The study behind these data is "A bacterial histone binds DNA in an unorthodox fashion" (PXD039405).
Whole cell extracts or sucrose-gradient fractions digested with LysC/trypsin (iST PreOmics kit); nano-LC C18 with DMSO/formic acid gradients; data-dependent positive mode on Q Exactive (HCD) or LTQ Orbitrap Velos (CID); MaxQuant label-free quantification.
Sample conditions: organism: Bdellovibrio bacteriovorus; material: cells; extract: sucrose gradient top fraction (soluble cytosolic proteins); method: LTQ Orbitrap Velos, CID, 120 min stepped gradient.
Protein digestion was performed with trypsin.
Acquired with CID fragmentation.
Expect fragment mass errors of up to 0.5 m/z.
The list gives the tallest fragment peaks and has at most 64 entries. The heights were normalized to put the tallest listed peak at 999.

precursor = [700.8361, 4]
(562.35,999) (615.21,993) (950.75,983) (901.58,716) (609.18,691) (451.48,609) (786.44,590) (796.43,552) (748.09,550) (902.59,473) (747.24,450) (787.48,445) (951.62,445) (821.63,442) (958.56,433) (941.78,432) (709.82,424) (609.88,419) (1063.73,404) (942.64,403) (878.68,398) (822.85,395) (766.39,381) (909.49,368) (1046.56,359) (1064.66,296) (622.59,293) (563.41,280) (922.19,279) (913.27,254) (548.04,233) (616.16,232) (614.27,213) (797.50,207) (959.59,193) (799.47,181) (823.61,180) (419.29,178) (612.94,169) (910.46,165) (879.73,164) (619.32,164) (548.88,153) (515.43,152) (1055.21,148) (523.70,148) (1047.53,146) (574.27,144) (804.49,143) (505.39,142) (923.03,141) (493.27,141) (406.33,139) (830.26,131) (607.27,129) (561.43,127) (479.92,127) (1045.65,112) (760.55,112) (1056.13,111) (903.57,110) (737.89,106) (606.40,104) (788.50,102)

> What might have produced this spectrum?
NSTIDREAHGHLYM(ox)NSGPEIGVASTK
Match confidence: 0.99

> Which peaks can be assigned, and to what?
* 406.33 = y4
* 451.48 = y9²⁺
* 479.92 = y10²⁺
* 505.39 = y5
* 562.35 = y6
* 563.41 = y6 M+1
* 574.27 = y16³⁺
* 609.88 = b11²⁺
* 615.21 = b16³⁺
* 748.09 = b13²⁺
* 766.39 = b21³⁺
* 799.47 = b7-NH3 or b22³⁺
* 804.49 = y8
* 821.63 = b14²⁺
* 878.68 = b15²⁺
* 901.58 = y9
* 902.59 = y9 M+1
* 922.19 = b16²⁺
* 950.75 = b17²⁺
* 958.56 = y10
* 959.59 = y10 M+1
* 1045.65 = y11
* 1063.73 = b19²⁺

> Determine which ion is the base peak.
Assignment for m/z 562.35: y6, i.e. the last 6 residues (GVASTK), charge 1+.

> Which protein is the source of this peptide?
Glutamine--fructose-6-phosphate aminotransferase [isomerizing] (glmS, A0A1Z3N4T2, Bdellovibrio bacteriovorus), residues 397 to 422.

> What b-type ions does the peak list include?
b11, b13, b14, b15, b16, b17, b19 and b21.